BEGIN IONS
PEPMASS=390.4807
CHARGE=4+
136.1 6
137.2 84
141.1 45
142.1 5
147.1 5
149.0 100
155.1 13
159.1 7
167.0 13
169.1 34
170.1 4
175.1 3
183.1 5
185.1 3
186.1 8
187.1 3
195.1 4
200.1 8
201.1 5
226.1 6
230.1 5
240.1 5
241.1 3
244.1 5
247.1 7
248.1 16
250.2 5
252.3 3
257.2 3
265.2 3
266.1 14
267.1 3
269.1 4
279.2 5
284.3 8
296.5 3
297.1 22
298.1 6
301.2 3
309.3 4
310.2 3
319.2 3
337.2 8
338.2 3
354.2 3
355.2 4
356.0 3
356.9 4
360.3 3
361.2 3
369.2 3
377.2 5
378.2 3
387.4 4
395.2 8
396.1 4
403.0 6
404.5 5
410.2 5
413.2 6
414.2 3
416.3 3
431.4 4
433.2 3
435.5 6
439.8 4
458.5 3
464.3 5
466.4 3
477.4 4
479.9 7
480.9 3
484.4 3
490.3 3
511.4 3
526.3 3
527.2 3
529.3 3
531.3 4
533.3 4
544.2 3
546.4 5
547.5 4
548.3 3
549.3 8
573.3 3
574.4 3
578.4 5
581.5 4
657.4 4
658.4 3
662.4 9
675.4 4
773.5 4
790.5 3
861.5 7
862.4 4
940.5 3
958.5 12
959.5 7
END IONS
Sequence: PAPAQK[Label:13C(6)15N(2)]PAQLK[Label:13C(6)15N(2)]EEK[Label:13C(6)15N(2)] (99%)
Chemical formula: C50[13C]18H115N13[15N]6O21; Neutral mass: 1557.894 Da; Order not fixed by the main ion series: P1-A2, Q5-K6
Ion assignments:
| m/z | ion |
|---|---|
| 137.2 | y1-H2O+ |
| 141.1 | a2+ |
| 155.1 | y1+ |
| 169.1 | b2+ |
| 248.1 | b3-H2O+ |
| 266.1 | b3+ |
| 284.3 | y2+ |
| 337.2 | b4+ |
| 395.2 | y3-H2O+ |
| 413.2 | y3+ |
| 531.3 | y4-H2O+ |
| 549.3 | y4+ |
| 662.4 | y5+ |
| 790.5 | y6+ |
| 861.5 | y7+ |
| 862.4 | y7+ M+1 |
| 958.5 | y8+ |
| 959.5 | y8+ M+1 |

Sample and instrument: Source organism: Homo sapiens. Which instrument? Orbitrap Fusion. Fragment masses are of low resolution, good to about 0.5 m/z.